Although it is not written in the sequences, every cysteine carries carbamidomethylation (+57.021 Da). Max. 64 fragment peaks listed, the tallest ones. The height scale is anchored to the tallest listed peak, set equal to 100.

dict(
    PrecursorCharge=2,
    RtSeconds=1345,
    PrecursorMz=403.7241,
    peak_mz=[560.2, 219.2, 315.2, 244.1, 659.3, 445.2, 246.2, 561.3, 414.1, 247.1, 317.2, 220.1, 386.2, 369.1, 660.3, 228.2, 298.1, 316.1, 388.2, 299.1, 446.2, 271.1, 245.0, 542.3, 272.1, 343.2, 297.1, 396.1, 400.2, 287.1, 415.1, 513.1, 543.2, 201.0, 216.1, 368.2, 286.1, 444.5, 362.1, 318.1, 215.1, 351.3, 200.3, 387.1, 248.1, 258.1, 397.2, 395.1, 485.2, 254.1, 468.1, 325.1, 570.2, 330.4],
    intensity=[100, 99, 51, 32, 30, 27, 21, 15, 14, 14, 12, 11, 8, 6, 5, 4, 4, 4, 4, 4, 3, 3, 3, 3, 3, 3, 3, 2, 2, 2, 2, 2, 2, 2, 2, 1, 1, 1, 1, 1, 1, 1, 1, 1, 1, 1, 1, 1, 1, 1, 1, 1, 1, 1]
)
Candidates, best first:
1) FVDGAAVK (99%)
Mods: none; Chemical formula: C37H59N9O11; Mass error: +0.3 ppm; Share of listed intensity explained: 62%; Bonds covered: 7 of 7; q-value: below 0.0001; Organism: Bacillus subtilis; Residues whose order the peaks leave open: none
Explained peaks: 219.2 -> a2; 228.2 -> y2-H2O; 246.2 -> y2; 247.1 -> b2; 317.2 -> y3; 388.2 -> y4; 445.2 -> y5; 446.2 -> y5 13C; 542.3 -> y6-H2O; 560.2 -> y6; 659.3 -> y7; 660.3 -> b7

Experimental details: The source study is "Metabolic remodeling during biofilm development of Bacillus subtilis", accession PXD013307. Taxon: Bacillus subtilis subsp. subtilis NCIB 3610 = ATCC 6051 = DSM 10. Recorded for this sample: strain: NCIB 3610; material: pellicle biofilm cells; time: 28 h. Peptides were produced with trypsin as the protease. These are HCD spectra. Fragment m/z values are accurate only to about 0.5.